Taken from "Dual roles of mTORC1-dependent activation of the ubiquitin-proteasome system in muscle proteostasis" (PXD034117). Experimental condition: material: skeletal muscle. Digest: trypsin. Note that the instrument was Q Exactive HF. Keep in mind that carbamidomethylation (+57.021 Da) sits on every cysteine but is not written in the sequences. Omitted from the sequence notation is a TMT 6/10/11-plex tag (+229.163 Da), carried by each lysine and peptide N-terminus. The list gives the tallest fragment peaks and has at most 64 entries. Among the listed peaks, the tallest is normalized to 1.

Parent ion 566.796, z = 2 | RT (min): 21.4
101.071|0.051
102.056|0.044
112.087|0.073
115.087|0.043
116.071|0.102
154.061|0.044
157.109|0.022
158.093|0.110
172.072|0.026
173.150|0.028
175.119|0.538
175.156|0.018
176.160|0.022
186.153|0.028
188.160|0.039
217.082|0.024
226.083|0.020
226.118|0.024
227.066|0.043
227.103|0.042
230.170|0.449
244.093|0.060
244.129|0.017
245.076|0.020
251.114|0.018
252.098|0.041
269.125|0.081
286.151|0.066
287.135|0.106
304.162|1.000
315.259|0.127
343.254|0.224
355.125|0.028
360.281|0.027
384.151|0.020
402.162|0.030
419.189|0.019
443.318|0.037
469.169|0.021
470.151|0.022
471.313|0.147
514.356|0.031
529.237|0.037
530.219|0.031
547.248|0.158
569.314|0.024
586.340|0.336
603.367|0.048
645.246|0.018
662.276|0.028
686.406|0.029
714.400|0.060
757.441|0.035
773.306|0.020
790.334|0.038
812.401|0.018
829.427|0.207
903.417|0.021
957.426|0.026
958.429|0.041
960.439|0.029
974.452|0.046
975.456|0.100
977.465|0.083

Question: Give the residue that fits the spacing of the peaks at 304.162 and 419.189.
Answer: The match is aspartate (D): gap 115.027, residue mass 115.027.

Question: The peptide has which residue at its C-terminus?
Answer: Arginine, R.

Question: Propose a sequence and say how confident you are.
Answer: LQDQDER
Probability correct: 99%

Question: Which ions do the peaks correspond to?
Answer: imm. Q (101.07), imm. E (102.06), imm. R-NH3 (112.09), y1-H2O (157.11), y1-NH3 (158.09), y1 (175.12), internal-DE-CO (217.08), internal-DE-H2O (227.07), cleaved tag (230.17), internal-QD (244.09), internal-DE (245.08), y2-H2O (286.15), y2-NH3 (287.14), y2 (304.16), a1 (315.26), b1 (343.25), y3-NH3 (402.16), y3 (419.19), a2 (443.32), b2 (471.31), y4-H2O (529.24), y4-NH3 (530.22), y4 (547.25), b3-NH3 (569.31), b3 (586.34), y5-NH3 (645.25), y5 (662.28), a4 (686.41), b4 (714.40), y6-NH3 (773.31), y6 (790.33), b5-NH3 (812.40), b5 (829.43)